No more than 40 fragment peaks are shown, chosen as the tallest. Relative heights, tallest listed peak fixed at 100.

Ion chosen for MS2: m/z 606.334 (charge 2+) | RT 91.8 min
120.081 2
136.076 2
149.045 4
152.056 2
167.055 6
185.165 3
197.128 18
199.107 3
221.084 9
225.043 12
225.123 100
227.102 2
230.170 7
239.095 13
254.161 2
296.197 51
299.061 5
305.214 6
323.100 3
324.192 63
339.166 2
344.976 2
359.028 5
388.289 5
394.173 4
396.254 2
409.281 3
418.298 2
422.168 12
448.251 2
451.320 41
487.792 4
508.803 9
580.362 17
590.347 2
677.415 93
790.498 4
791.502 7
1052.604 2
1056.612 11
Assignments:
mz,ion
225.123,b2-H3PO4
677.415,y3
324.192,b3-H3PO4
451.320,y1
580.362,y2
422.168,b3
305.214,whole tag
394.173,a3
790.498,y4
323.100,b2
199.107,int. PE-CO
227.102,int. PE
Possible sequences:
  (ac)-S(ph)LVIPEK(tmtpro), probability 99%
Calculated monoisotopic mass: 1210.6535 Da | Matched intensity: 64% | Bonds covered: 5 of 6 | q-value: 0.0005 | Precursor neutral mass: 1210.653 Da | Stretches of unproven order: S1-L2

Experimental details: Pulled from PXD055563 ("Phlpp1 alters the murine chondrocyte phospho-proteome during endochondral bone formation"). The sample derives from Mus musculus. Experimental condition: material: chondrocytes; extract: phosphopeptide enriched (Fe-NTA); fraction: 12. Proteolysis was carried out with trypsin. Which instrument? Orbitrap Fusion Lumos.